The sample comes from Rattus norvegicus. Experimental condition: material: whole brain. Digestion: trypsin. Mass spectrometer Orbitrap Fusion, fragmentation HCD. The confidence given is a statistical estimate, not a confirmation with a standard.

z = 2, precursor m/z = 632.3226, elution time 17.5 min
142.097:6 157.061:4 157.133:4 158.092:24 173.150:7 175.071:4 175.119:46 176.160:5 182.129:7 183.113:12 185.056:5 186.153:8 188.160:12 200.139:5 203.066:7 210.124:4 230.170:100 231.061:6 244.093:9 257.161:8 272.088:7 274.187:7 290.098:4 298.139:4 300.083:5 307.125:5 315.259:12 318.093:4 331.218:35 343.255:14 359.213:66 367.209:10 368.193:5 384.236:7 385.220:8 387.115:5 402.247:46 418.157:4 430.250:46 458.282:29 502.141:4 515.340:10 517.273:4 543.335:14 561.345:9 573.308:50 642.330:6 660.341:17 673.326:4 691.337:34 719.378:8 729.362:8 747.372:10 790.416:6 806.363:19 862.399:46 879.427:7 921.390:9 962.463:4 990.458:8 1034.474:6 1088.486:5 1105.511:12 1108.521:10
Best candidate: (tmt)-LDDSSDQVR
Posterior probability: 0.99
Mass error: +0.1 ppm
Share of listed intensity explained: 64%
Bonds covered: 8 of 8
Taxon: Rattus norvegicus
Order not shown by the fragments: none
Peak labels:
internal SS-H2O	157.061
y1-NH3	158.092
internal SS	175.071
y1	175.119
internal DS-H2O	185.056
internal DS	203.066
whole tag	230.170
internal DD	231.061
internal DQ	244.093
y2-NH3	257.161
internal DSS-H2O	272.088
y2	274.187
internal DSS	290.098
internal DDS-H2O	300.083
a1	315.259
internal DDS	318.093
b1	343.255
y3-H2O	384.236
y3-NH3	385.220
y3	402.247
internal SSDQ	418.157
b2	458.282
y4	517.273
b3	573.308
b4-H2O	642.330
b4	660.341
y6-H2O	673.326
y6	691.337
a5	719.378
b5-H2O	729.362
b5	747.372
y7	806.363
b6	862.399
y8	921.390
a7	962.463
b7	990.458